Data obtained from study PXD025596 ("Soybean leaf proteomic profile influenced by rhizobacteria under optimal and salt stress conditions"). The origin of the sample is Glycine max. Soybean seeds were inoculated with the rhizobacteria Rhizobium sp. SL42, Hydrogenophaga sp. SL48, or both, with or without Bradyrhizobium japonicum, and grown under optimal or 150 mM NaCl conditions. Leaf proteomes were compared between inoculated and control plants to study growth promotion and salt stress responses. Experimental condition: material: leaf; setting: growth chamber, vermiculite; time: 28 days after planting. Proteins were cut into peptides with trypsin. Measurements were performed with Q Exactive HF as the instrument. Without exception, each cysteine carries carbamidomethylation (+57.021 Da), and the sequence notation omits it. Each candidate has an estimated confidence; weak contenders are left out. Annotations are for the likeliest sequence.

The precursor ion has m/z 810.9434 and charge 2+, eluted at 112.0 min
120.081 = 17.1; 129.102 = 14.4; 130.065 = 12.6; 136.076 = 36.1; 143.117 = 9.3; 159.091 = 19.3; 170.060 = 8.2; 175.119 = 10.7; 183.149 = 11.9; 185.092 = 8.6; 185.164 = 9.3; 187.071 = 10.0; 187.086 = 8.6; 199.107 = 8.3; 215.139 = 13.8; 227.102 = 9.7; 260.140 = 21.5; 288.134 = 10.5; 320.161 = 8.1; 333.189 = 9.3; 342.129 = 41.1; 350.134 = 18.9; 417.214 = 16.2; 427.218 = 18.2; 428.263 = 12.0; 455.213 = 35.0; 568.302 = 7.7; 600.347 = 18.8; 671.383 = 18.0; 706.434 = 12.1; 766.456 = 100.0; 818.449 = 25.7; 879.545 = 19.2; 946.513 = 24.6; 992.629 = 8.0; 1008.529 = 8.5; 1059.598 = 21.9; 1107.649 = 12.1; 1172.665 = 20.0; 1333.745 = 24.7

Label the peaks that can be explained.
175.119 -> y1 +R; 333.189 -> y3 +GT; 600.347 -> y6 +PAV; 671.383 -> y7 +A; 818.449 -> y8 +F; 946.513 -> y9 +Q; 1059.598 -> y10 +L; 1172.665 -> y11 +L; 187.071 -> b2 +EG; 350.134 -> b3 +Y; 320.161 -> internal GYV; 120.081 -> imm. F; 136.076 -> imm. Y

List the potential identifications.
EGYVLLQFAPAVGTR (confidence 99%)
Another precursor seems to contribute: TWPEDIIPLQPVGR [z=2] - 288.134 -> b2; 428.263 -> y4; 766.456 -> y7; 879.545 -> y8; 992.629 -> y9; 1107.649 -> y10; 1333.745 -> y12